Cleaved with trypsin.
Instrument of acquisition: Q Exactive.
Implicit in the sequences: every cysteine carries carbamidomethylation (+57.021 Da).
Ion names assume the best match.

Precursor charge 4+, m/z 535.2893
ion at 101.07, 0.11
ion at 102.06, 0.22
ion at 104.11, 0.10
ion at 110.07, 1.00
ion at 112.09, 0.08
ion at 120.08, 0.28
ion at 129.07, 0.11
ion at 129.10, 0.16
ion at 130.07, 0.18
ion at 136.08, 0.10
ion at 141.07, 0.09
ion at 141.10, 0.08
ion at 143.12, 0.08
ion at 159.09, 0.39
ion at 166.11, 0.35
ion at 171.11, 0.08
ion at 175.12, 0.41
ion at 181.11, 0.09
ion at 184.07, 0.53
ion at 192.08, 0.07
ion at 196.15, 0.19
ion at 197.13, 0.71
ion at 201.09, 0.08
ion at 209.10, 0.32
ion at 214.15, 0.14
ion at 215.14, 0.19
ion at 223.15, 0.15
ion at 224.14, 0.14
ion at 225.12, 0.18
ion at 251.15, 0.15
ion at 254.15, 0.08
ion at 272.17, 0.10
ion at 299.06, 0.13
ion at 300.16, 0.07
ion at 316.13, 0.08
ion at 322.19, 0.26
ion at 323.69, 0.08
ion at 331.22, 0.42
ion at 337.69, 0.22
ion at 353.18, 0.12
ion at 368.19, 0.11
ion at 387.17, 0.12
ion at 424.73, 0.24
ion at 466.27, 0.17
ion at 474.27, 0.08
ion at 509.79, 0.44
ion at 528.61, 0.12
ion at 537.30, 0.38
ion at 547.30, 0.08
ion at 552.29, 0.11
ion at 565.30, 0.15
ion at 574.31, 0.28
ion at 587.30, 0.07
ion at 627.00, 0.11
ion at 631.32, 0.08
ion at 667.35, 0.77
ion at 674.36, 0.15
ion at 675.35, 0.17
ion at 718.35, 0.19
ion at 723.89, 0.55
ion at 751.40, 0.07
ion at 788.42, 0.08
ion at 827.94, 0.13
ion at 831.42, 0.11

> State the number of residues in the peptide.
Number of residues: 18.

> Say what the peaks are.
101.07 (a1) | 102.06 (imm. E) | 110.07 (imm. H) | 112.09 (imm. R-NH3) | 143.12 (int(AV-CO)) | 159.09 (imm. W) | 166.11 (y2 2+) | 171.11 (int(AV)) | 175.12 (y1) | 181.11 (int(AH-CO)) | 201.09 (int(EA)) | 209.10 (int(AH)) | 214.15 (a2) | 223.15 (int(HL-CO)) | 224.14 (b2-H2O) | 225.12 (b2-NH3) | 251.15 (int(HL)) | 300.16 (int(EAV)) | 316.13 (int(WE)) | 322.19 (int(IAH)) | 331.22 (y2) | 337.69 (b6-H2O 2+) | 353.18 (b3-H2O) | 368.19 (y6 2+) | 387.17 (int(WEA)) | 424.73 (y7 2+) | 466.27 (b4-H2O) | 474.27 (y8 2+) | 509.79 (y9 2+) | 528.61 (y13 3+) | 537.30 (b5-H2O) | 547.30 (y4) | 552.29 (y14 3+) | 565.30 (y10-H2O 2+) | 574.31 (y10 2+) | 587.30 (b10-H2O 2+) | 631.32 (y5-NH3) | 667.35 (y11 2+) | 674.36 (b6-H2O) | 675.35 (b6-NH3) | 718.35 (y6-NH3) | 723.89 (y12 2+) | 788.42 (b7-NH3) | 827.94 (y14 2+)

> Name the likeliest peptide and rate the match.
#1 QLEIAHLWEAVLSTTDRR, 0.99

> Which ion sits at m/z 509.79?
The annotation at m/z 509.79 is y9 2+, which stands for the last 9 residues (AVLSTTDRR), charge 2+.

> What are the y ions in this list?
y1, y2, y4, y6, y7, y8, y9, y10, y11, y12, y13 and y14.

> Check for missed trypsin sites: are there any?
Uncut after R17; total 1.

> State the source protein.
Ankyrin repeat and BTB/POZ domain-containing protein (NCU03186, Q7SGY2), residues 235 to 252.